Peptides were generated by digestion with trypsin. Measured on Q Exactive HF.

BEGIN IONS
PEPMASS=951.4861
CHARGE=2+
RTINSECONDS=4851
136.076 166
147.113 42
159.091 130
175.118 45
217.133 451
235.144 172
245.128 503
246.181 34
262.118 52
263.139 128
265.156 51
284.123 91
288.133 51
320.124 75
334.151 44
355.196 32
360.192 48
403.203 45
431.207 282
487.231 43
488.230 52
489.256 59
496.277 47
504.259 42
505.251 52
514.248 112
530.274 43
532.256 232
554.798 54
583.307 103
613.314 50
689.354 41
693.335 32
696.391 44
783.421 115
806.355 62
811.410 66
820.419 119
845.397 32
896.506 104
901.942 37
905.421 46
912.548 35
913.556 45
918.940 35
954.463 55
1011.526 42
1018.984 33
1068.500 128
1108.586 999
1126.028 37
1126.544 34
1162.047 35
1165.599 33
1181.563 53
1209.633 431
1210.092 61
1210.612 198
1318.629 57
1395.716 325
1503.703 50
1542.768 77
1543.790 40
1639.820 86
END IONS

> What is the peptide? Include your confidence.
VYPFWTPDISLSSYVK (99%)

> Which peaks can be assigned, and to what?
{"1108.586": "y10", "245.128": "b2-H2O", "1209.633": "y11", "1395.716": "y12", "431.207": "int. PFW", "532.256": "int. PFWT", "235.144": "a2", "136.076": "imm(Y)", "159.091": "imm(W)", "263.139": "b2", "820.419": "y14²⁺", "783.421": "y7", "896.506": "y8", "583.307": "y5", "1639.820": "y14", "1542.768": "y13", "811.410": "y14-H2O²⁺", "489.256": "b4-H2O", "554.798": "y10²⁺", "288.133": "int. WT", "613.314": "int. PDISLS", "360.192": "b3", "496.277": "y4", "696.391": "y6", "1011.526": "y9", "147.113": "y1", "689.354": "y12-H2O²⁺", "901.942": "y15²⁺", "246.181": "y2", "693.335": "b5"}

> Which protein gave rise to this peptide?
Tetratricopeptide repeat protein 38 (TTC38, A0A3Q1MH81), residues 168 to 183; the same sequence is also encoded elsewhere (other genes: 1).